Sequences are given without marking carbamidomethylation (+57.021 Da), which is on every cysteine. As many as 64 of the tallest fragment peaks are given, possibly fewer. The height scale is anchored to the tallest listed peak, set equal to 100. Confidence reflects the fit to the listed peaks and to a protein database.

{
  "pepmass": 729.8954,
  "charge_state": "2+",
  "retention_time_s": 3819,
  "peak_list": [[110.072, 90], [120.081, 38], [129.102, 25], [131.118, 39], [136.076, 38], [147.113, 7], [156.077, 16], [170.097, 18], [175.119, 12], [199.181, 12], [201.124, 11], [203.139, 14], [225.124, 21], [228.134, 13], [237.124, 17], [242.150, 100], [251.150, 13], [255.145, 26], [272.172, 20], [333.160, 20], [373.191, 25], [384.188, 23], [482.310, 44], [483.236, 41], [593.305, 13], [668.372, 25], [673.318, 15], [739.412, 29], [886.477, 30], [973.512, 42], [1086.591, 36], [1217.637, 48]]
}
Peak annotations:
| m/z | ion |
|---|---|
| 175.119 | y1 |
| 272.172 | y2 |
| 482.310 | y4 |
| 668.372 | y6 |
| 739.412 | y7 |
| 886.477 | y8 |
| 973.512 | y9 |
| 1086.591 | y10 |
| 1217.637 | y11 |
| 242.150 | b2 |
| 373.191 | b3 |
| 255.145 | y2-NH3 |
| 225.124 | b2-NH3 |
| 201.124 | int(LS) |
| 120.081 | immonium F |
Best match: IQMLSFAGEPLPR
Confidence in the match: very strong
PTMs: none; Chemical formula: C66H107N17O18S; Monoisotopic mass: 1457.7701 Da; Precursor neutral mass: 1457.776 Da

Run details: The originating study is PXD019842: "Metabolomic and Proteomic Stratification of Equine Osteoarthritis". This sample is of Equus caballus origin. Sample conditions: material: synovial fluid; extract: ProteoMiner depleted. The proteins were cleaved with trypsin. Instrument of acquisition: Q Exactive.